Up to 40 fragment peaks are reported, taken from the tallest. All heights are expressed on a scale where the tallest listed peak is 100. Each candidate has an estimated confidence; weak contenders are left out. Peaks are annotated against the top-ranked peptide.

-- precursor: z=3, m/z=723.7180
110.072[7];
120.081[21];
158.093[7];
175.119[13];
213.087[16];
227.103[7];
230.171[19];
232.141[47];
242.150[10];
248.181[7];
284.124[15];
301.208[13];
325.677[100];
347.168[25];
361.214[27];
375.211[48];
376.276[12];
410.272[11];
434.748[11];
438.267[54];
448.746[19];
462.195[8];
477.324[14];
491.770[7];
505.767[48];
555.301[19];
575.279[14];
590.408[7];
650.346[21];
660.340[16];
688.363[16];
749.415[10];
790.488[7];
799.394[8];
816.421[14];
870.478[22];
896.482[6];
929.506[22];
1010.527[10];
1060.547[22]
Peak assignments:
175.119 y(1) +R
232.141 y(2) +G
347.168 y(3) +D
462.195 y(4) +D
575.279 y(5) +L
688.363 y(6) +I
816.421 y(7) +Q
929.506 y(8) +L
1060.547 y(9) +M
301.208 b(1) +(tmt)-A
438.267 b(2) +H
650.346 b(4) +PD
325.677 b(4)^2+
749.415 b(5) +V
375.211 b(5)^2+
896.482 b(6) +F
448.746 b(6)^2+
1010.527 b(7) +N
505.767 b(7)^2+
555.301 b(8)^2+ +V
158.093 y(1)-NH3
799.394 y(7)-NH3
410.272 a(2)
213.087 internal PD
242.150 internal LQ
110.072 imm. H
120.081 imm. F
230.171 whole tag
Call: (tmt)-AHPDVFNVMLQILDDGR, confident, 99%
Modified residues: a TMT 6/10/11-plex tag on the N-terminus
Elemental formula: C93[13C]4H154N25[15N]O28S
Calculated mass: 2168.1251 Da
Precursor mass error: +3.3 ppm
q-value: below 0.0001
Measured neutral mass: 2168.132 Da
Order not fixed by the main ion series: P3-D4

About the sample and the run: Organism: Synechococcus elongatus PCC 7942 = FACHB-805. Recorded for this sample: strain: PCC 7942; method: TMT labelling, nanoLC-MS/MS Q Exactive HF-X, HCD DDA; mixed conditions: uninduced, 2 h induced, 4 h induced degron system (3 replicates each). Protein digestion was performed with trypsin.